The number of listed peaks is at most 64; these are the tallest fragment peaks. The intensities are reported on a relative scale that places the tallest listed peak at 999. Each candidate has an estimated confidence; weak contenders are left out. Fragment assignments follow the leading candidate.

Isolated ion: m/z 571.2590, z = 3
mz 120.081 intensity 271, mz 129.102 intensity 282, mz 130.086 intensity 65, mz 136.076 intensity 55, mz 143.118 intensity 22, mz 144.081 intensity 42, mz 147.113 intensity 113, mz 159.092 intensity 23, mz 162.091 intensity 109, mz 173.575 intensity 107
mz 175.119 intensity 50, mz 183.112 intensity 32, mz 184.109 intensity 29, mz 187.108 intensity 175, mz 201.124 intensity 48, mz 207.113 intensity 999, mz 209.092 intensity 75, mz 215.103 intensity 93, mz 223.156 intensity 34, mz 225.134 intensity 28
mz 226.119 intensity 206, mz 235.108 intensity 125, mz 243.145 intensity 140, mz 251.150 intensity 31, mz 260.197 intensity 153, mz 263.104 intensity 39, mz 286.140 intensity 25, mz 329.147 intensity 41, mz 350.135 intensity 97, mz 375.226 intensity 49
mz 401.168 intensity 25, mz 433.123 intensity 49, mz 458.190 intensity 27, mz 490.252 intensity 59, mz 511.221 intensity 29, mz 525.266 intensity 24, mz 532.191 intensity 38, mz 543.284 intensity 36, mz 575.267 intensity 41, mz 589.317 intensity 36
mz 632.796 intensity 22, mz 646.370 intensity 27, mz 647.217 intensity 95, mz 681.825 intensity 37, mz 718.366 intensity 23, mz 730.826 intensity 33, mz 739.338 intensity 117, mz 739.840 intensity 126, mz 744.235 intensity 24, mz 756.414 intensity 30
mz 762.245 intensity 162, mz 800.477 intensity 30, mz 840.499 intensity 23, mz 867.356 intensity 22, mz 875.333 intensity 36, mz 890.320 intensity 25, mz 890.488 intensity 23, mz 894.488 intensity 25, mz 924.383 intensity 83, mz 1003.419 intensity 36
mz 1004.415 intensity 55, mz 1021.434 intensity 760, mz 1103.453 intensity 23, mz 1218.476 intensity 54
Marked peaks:
y1	147.11
y2	260.20
y3	375.23
y4	490.25
y5	589.32
y6	718.37
y7	867.36
y8	924.38
y9	1021.43
y9++	511.22
y10++	575.27
y12++	681.83
y13++	739.34
b2	235.11
b3	350.14
y1-H2O	129.10
y1-NH3	130.09
y9-H2O	1003.42
y9-NH3	1004.42
y13-NH3++	730.83
a2	207.11
DV-CO internal	187.11
DV internal	215.10
NK internal	243.15
FD internal	263.10
DVN internal	329.15
PGC[Methylthio]E internal	433.12
PGC[Methylthio]EV internal	532.19
PGC[Methylthio]EVD internal	647.22
imm(F)	120.08
y13++ 13C	739.84
Sequences that fit:
1. SFDVNKPGC[Methylthio]EVDDLK - 0.99
Elemental formula: C72H114N18O26S2 | Bonds covered: 12 of 14 | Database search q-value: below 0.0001

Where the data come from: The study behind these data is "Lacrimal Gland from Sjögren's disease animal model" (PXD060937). Sampled organism(s): Mus musculus. Conditions of this sample: material: lacrimal gland; strain: BALB/c; health: healthy control; time: 38 weeks of age; extract: urea lysate, S-Trap tryptic digest. Digestion of the proteins employed trypsin. MS instrument: Orbitrap Fusion ETD | fragmentation: HCD.